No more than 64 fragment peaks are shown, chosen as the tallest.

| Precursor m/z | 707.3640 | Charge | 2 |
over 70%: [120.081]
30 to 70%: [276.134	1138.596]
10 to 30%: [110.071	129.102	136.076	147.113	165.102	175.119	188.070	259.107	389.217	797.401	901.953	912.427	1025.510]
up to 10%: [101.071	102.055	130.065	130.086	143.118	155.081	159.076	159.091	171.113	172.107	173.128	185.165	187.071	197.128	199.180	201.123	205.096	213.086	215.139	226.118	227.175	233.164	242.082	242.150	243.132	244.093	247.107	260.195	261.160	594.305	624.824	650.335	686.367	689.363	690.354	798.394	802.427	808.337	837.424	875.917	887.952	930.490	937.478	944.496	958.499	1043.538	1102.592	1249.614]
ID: FQLLN(+0.98)FSSSELK (confidence 0.99)
PTMs: deamidation on N5; Precursor error: -3.7 ppm; Bonds covered: 7 of 11; Protein's organism: Homo sapiens; Order not fixed by the main ion series: F1-Q2, S7-E10
Ions assigned: imm. Q = 101.071 | imm. E = 102.055 | imm. F = 120.081 | y1-H2O = 129.102 | y1-NH3 = 130.086 | y1 = 147.113 | LL-CO internal = 199.180 | EL-CO internal = 215.139 | LL internal = 227.175 | QL internal = 242.150 | EL internal = 243.132 | b2-NH3 = 259.107 | y2 = 260.195 | b2 = 276.134 | b3 = 389.217 | y11-H2O²⁺ = 624.824 | y6 = 650.335 | y7 = 797.401 | y8 = 912.427 | y10 = 1138.596 | b11-H2O = 1249.614

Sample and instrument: The sample was prepared from Homo sapiens. The sample: material: lung tissue; clinical group: lung adenocarcinoma tumor; method: nanoLC-MS/MS, Q Exactive Plus, data-dependent, label-free. Proteolysis: trypsin. Ion dissociation was performed by HCD.